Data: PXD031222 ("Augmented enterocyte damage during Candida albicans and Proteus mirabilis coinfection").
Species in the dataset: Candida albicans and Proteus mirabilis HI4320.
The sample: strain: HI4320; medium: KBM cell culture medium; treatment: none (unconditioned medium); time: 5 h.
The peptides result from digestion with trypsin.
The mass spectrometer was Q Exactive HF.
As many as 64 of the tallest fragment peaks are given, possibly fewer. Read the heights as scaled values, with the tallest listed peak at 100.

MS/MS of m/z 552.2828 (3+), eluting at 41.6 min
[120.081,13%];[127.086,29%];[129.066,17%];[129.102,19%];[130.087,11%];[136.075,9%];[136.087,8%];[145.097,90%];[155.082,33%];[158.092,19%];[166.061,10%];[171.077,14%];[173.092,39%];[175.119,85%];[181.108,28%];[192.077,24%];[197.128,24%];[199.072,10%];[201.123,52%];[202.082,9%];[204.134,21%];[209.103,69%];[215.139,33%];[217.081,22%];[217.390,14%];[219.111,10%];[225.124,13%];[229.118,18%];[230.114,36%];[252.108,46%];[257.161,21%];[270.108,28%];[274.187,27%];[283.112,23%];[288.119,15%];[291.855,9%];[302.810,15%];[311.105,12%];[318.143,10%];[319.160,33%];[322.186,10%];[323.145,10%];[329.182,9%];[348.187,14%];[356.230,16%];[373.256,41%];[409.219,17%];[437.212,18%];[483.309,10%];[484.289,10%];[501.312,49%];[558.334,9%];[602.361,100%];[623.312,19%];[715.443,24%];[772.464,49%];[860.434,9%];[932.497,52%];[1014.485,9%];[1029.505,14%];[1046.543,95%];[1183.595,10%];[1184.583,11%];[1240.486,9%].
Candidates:
#1 ATDIAHNC(+57.02)GLTQVVR, 99%
Mods: carbamidomethylation on C8 | Molecular formula: C68H115N23O23S | Monoisotopic mass: 1653.8257 Da | Precursor mass error: +0.5 ppm | Share of listed intensity explained: 74% | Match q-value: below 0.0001 | Taxon: Proteus mirabilis | Measured neutral mass: 1653.827 Da
Annotation:
[120.081,13%] (unknown);[127.086,29%] (unknown);[129.066,17%] (unknown);[129.102,19%] (unknown);[130.087,11%] (unknown);[136.075,9%] (unknown);[136.087,8%] (unknown);[145.097,90%] (a2);[155.082,33%] (b2-18);[158.092,19%] (y1-17);[166.061,10%] (unknown);[171.077,14%] (unknown);[173.092,39%] (b2);[175.119,85%] (y1);[181.108,28%] (int AH-28);[192.077,24%] (unknown);[197.128,24%] (int LT-18);[199.072,10%] (int TD-18);[201.123,52%] (int DI-28);[202.082,9%] (unknown);[204.134,21%] (unknown);[209.103,69%] (int AH);[215.139,33%] (int LT);[217.081,22%] (int TD);[217.390,14%] (unknown);[219.111,10%] (unknown);[225.124,13%] (unknown);[229.118,18%] (int DI);[230.114,36%] (int TQ);[252.108,46%] (int HN);[257.161,21%] (y2-17);[270.108,28%] (b3-18);[274.187,27%] (y2);[283.112,23%] (unknown);[288.119,15%] (b3);[291.855,9%] (unknown);[302.810,15%] (unknown);[311.105,12%] (unknown);[318.143,10%] (unknown);[319.160,33%] (unknown);[322.186,10%] (int IAH);[323.145,10%] (int AHN);[329.182,9%] (int TQV);[348.187,14%] (unknown);[356.230,16%] (y3-17);[373.256,41%] (y3);[409.219,17%] (unknown);[437.212,18%] (int DIAH);[483.309,10%] (unknown);[484.289,10%] (y4-17);[501.312,49%] (y4);[558.334,9%] (unknown);[602.361,100%] (y5);[623.312,19%] (unknown);[715.443,24%] (y6);[772.464,49%] (y7);[860.434,9%] (unknown);[932.497,52%] (y8);[1014.485,9%] (unknown);[1029.505,14%] (y9-17);[1046.543,95%] (y9);[1183.595,10%] (y10);[1184.583,11%] (unknown);[1240.486,9%] (unknown).